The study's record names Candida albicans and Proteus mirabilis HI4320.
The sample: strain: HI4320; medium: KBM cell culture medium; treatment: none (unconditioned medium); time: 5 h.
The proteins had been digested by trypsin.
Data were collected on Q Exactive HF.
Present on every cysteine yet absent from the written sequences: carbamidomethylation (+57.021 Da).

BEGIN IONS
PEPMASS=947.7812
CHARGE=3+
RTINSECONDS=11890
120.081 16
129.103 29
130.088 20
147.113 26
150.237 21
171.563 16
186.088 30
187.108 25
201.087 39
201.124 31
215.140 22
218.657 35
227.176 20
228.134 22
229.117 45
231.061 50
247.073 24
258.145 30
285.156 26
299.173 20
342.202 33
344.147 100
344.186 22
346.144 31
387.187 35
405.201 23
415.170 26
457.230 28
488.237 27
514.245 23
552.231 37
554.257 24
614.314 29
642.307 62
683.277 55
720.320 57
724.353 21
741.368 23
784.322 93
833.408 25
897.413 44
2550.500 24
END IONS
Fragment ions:
344.15,b3
784.32,y6
642.31,b6
720.32,y6-64
683.28,y5
231.06,b2
229.12,internal DI
897.41,y7
201.09,internal AE
552.23,y4
387.19,y3-18
342.20,internal DIL
346.14,internal VMD
201.12,internal DI-28
186.09,internal NA
258.15,y2-18
129.10,y1-18
614.31,a6
457.23,b4
488.24,y4-64
285.16,internal NAV
147.11,y1
187.11,internal SV
833.41,y14-17^2+
247.07,internal MD
554.26,b5-17
741.37,b7
405.20,y3
215.14,internal IT
228.13,internal LN
724.35,b7-17
227.18,internal IL
130.09,y1-17
299.17,internal LNA
Leading candidate: DDILNAVAEMSVMDVVELITMM(+15.99)EEK
Match probability: 90%
Not ruled out: none
Modifications: oxidation on M22
Monoisotopic mass: 2840.3204 Da
Precursor mass error: +0.5 ppm
From protein: Large ribosomal subunit protein bL12 (rplL, B4EYV0)
Protein positions: 6-30
Order not shown by the fragments: N5-A6, A8-L18